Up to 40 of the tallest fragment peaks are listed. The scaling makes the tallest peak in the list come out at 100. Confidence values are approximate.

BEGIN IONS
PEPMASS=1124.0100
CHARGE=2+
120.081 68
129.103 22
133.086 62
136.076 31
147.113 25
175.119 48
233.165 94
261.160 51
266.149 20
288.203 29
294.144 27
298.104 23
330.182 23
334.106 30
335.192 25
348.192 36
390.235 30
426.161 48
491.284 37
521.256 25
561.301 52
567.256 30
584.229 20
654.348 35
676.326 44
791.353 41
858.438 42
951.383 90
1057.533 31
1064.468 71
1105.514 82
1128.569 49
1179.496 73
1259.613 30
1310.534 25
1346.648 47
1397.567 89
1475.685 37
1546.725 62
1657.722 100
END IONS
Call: EADAGASVAESMAAQGFYTGSVK
Estimated probability: 99%
Modifications: none
Molecular formula: C95H147N25O36S
Calculated mass: 2246.0161 Da
Precursor mass error: -4.8 ppm
Specificity: one end was not made by the enzyme
Assignments: 120.081 Imm-F; 1546.725 y15; 1128.569 y11; 426.161 b5-H2O; 1346.648 y13; 858.438 y8; 491.284 y5; 1475.685 y14; 654.348 y6; 1057.533 y10; 136.076 Imm-Y; 390.235 y4; 1259.613 y12; 147.113 y1; 298.104 b3-H2O; 129.103 y1-H2O; 584.229 b7-H2O

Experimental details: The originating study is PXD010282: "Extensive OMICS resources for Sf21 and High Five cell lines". Species in the dataset: Spodoptera frugiperda and Trichoplusia ni. Conditions of this sample: strain: Sf21; material: cells; extract: tryptic peptides, high pH reversed-phase prefractionated; method: MaxQuant Andromeda peak list, HCD FTMS. Digestion protease: trypsin. Fragment peaks have been charge-reduced to 1+ wherever their charge could be determined.